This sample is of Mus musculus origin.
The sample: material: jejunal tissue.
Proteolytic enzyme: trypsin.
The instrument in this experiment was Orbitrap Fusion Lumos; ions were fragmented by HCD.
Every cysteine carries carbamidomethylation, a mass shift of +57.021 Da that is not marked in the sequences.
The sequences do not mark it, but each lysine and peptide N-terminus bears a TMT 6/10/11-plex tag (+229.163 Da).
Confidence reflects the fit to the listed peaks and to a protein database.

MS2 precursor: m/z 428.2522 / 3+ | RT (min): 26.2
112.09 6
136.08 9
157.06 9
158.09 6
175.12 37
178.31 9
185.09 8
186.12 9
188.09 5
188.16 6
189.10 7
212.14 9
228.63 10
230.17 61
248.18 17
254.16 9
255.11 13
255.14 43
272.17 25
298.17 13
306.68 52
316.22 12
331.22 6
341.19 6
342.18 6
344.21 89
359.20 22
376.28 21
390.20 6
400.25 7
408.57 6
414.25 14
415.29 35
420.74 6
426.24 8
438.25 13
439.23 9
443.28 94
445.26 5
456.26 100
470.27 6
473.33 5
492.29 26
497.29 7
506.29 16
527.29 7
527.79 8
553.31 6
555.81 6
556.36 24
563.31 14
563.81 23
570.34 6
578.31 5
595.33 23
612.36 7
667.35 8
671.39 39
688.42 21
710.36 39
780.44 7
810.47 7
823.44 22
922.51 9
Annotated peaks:
456.26 y4
443.28 b2
344.21 b1
230.17 intact tag
306.68 y5^2
255.14 y2-NH3
671.39 b4
710.36 y6-NH3
175.12 y1
415.29 a2
272.17 y2
556.36 b3
595.33 y5-NH3
823.44 y7-NH3
359.20 y3
506.29 b7^2
414.25 b5^2
438.25 y4-H2O
298.17 y5-NH3^2
316.22 a1
228.63 y4^2
922.51 y8-NH3
439.23 y4-NH3
254.16 y2-H2O
185.09 internal PS
612.36 y5
497.29 b7-H2O^2
810.47 b5-NH3
112.09 immonium R-NH3
470.27 y8^2
158.09 y1-NH3
341.19 y3-H2O
420.74 y7^2
342.18 y3-NH3
Sequence: NVLDRPSPR
Est. probability: 99%
Molecular formula: C52[13C]4H96N17[15N]O16
Calculated mass: 1281.7356 Da
Intensity explained: 75%
Bonds covered: 8 of 8
From protein: Sulfotransferase 2B1 (Sult2b1, O35400)
Location: 109-117
Neutral mass: 1281.735 Da
Order not shown by the fragments: none